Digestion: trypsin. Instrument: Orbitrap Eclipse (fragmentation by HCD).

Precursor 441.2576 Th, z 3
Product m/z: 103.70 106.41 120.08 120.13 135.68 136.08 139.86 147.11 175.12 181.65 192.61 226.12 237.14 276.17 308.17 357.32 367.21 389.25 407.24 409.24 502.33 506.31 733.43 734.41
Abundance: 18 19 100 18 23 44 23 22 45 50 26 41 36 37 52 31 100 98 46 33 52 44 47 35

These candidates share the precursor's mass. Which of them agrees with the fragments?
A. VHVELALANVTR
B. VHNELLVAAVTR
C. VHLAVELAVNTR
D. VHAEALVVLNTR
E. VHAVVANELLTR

E, which is VHAVVANELLTR.

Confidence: secure
Peak annotations:
  175.12 y1
  237.14 b2
  276.17 y2
  308.17 b3
  389.25 y3
  407.24 b4
  502.33 y4
  506.31 b5